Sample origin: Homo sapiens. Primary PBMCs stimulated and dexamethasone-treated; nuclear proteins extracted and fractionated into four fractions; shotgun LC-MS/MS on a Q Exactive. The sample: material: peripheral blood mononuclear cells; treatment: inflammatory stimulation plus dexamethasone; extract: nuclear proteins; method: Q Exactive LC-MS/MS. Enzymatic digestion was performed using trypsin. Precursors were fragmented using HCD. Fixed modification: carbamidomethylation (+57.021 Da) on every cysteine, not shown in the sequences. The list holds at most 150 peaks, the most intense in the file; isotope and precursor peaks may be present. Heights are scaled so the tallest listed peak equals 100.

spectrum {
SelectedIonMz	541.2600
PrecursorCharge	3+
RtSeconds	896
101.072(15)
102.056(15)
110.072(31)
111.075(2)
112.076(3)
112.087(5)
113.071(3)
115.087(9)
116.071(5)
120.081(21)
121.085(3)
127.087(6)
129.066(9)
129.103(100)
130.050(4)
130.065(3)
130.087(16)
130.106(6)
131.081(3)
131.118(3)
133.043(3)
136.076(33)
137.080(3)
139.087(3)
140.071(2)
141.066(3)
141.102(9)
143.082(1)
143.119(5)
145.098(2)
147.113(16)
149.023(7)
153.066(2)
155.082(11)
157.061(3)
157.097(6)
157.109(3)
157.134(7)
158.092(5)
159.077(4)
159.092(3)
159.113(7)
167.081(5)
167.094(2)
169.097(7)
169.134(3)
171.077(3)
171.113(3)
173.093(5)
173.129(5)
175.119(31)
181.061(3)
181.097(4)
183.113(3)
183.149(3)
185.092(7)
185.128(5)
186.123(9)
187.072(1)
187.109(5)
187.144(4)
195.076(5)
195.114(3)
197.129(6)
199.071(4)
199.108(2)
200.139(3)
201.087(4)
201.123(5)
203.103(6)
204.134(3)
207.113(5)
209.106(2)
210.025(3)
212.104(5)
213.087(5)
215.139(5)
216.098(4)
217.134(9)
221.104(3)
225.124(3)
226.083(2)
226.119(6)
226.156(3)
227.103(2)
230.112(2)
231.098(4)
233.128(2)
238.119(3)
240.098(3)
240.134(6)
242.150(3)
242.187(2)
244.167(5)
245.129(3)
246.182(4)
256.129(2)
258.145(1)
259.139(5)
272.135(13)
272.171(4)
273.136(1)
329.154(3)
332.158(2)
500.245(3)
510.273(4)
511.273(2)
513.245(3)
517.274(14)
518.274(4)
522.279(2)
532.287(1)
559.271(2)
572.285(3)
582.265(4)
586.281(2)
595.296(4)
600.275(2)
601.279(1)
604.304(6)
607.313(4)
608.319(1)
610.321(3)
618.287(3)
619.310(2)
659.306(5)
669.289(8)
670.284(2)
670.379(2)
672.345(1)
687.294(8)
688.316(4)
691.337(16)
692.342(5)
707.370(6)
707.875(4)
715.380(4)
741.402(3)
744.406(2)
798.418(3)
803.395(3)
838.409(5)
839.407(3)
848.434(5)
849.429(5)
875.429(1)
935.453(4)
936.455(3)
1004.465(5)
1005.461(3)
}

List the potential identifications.
- RN[+0.9840]GPSSSPFSSPASSR 0.99

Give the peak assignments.
y(1) (175.119), immonium F (120.081), y(7) (691.337), y(5) (517.274), b(2) (272.135), b(7) (687.294), b(7)-H2O (669.289), y(6) (604.304), a(7) (659.306), y(1)-NH3 (158.092), immonium R-NH3 (112.087), y(7) isotope (692.342), y(10)-H2O (1004.465), y(8) (838.409), y(5)^2 (259.139), y(9) (935.453), b(6)-H2O (582.265), y(5) isotope (518.274), b(3) (329.154), y(10)-H2O isotope (1005.461), y(8) isotope (839.407), y(5)-NH3 (500.245), int. SPA-H2O (238.119), y(2)-NH3 (245.129), b(5) (513.245), y(1)-H2O (157.109), y(9) isotope (936.455), immonium F isotope (121.085), b(7)-NH3 (670.284), y(3)-NH3 (332.158), int. SPA (256.129), b(6) (600.275), b(2) isotope (273.136)

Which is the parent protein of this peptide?
Nuclear envelope pore membrane protein POM 121 (POM121, Q96HA1), residues 429 to 444; the same sequence is also encoded elsewhere (other genes: 2).

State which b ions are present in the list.
b2, b3, b5, b6 and b7.

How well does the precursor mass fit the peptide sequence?
That is an error of +5.5 ppm, since the calculated m/z is 541.2570.